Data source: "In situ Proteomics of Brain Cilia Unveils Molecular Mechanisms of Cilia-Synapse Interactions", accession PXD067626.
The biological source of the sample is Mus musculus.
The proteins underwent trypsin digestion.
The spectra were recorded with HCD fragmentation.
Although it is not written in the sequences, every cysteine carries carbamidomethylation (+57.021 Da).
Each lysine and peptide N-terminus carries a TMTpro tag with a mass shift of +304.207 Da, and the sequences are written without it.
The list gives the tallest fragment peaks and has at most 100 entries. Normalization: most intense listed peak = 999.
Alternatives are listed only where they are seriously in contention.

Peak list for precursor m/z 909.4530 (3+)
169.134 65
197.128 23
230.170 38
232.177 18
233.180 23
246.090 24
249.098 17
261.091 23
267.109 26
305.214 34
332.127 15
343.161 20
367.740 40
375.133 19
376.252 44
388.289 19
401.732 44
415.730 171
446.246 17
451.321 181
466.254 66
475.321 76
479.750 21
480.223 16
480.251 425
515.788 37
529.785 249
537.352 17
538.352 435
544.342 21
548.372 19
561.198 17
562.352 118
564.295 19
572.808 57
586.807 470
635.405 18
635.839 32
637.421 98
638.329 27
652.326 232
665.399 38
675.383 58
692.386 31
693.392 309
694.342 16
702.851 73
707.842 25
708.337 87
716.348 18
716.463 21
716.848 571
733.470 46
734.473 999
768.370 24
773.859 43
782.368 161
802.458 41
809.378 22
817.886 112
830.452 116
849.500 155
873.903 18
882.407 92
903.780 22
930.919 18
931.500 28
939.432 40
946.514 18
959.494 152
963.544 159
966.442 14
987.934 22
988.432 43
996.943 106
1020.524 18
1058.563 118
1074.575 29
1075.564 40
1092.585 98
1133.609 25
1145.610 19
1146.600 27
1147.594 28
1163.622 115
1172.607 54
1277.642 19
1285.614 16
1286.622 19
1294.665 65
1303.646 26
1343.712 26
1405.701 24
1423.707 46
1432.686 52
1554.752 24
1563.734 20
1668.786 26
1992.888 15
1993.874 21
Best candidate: AVSMHEVNMEMAENDPVSK (99%)
Monoisotopic mass: 2725.3371 Da | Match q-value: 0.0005
Assigned peaks: y1 451.321, y2 538.352, y3 637.421, y4 734.473, y4++ 367.740, y5 849.500, y6 963.544, y7 1092.585, y8 1163.622, y9 1294.665, y10 1423.707, y11 1554.752, y12 1668.786, b1 376.252, b2 475.321, b3 562.352, b4 693.392, b5 830.452, b5++ 415.730, b6 959.494, b6++ 480.251, b7 1058.563, b7++ 529.785, b8 1172.607, b8++ 586.807, b9 1303.646, b9++ 652.326, b10 1432.686, b10++ 716.848, b11 1563.734, b11++ 782.368, b12++ 817.886, b13++ 882.407, b14++ 939.432, b15 1992.888, b15++ 996.943, y4-H2O 716.463, y6-NH3 946.514, y7-H2O 1074.575, y7-NH3 1075.564, y8-H2O 1145.610, y8-NH3 1146.600, y9-NH3 1277.642, y10-H2O 1405.701, b3-H2O 544.342, b4-H2O 675.383, b9-NH3 1286.622, b10-H2O++ 707.842, b10-NH3++ 708.337, b11-NH3++ 773.859, b12-NH3++ 809.378, b13-NH3++ 873.903, b14-NH3++ 930.919, b15-H2O++ 987.934, b15-NH3++ 988.432, a4 665.399, a5 802.458, a6 931.500, prec-NH3+++ 903.780, int(PV-CO) 169.134, int(PV) 197.128, int(NM) 246.090, int(HE-H2O) 249.098, int(ME) 261.091, int(HE) 267.109, int(EMA) 332.127, int(EVN) 343.161, int(NME) 375.133, int(HEVN) 480.223, whole tag 305.214, y8-NH3 isotope 1147.594